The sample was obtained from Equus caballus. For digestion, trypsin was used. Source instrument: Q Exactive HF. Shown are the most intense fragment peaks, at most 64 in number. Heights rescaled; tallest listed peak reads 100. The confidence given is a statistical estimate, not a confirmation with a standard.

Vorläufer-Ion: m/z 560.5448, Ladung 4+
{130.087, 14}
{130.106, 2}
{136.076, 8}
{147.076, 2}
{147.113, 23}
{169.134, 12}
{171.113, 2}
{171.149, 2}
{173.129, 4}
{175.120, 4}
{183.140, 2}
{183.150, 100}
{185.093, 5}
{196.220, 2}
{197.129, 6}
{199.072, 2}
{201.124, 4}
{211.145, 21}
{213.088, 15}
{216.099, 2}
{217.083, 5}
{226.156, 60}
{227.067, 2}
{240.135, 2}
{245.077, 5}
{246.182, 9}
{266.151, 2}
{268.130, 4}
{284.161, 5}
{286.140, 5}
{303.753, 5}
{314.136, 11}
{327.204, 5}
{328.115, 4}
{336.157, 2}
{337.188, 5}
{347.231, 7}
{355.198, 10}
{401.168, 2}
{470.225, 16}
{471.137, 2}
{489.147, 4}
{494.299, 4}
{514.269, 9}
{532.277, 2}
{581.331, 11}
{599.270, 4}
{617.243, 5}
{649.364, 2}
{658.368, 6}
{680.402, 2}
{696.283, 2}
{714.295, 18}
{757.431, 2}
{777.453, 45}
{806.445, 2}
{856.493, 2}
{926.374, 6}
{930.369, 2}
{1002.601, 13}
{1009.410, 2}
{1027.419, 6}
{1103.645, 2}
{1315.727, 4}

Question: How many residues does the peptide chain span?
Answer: It has 20 residues.

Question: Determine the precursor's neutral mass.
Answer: First m/z − 1.00728, then × 4: 2238.150 Da.

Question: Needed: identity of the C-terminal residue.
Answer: Lysine (K)

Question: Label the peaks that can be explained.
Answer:
- a2, 183.15
- internal-PK, 226.16
- y7, 777.45
- y1, 147.11
- b2, 211.15
- internal-PKEDED, 714.30
- internal-PKED, 470.23
- internal-DP, 213.09
- y1-NH3, 130.09
- y9, 1002.60
- internal-PV-CO, 169.13
- y5, 581.33
- internal-PDT, 314.14
- internal-PKE, 355.20
- y2, 246.18
- y3, 347.23
- y12^2, 658.37
- internal-PV, 197.13
- internal-DT, 217.08
- internal-DP-CO, 185.09
- internal-ED, 245.08
- internal-TPK, 327.20
- internal-PKE-H2O, 337.19
- internal-PVS, 284.16
- internal-DPD, 328.12
- y12, 1315.73
- internal-PKEDE, 599.27
- y4, 494.30
- internal-TV-CO, 173.13
- internal-TV, 201.12
- internal-EDED, 489.15
- internal-PVSFT, 532.28
- internal-SFT, 336.16
- y10, 1103.65
- internal-DT-H2O, 199.07
- y6, 680.40
- internal-ED-H2O, 227.07
- internal-PVS-H2O, 266.15
- y12-H2O^2, 649.36

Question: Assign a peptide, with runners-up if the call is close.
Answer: PLPKEDEDPDTPKPVSFTVK (prob. 0.99)

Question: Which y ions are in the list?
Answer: y1, y2, y3, y4, y5, y6, y7, y9, y10 and y12.

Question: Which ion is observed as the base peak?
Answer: The identity of the m/z 183.150 peak is a2: the first 2 residues (PL), charge 1+, minus CO.

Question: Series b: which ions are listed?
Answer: b2.

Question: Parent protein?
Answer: Uncharacterized protein (A0A9L0TAT0), residues 115 to 134; number of other genes with the same peptide: 5.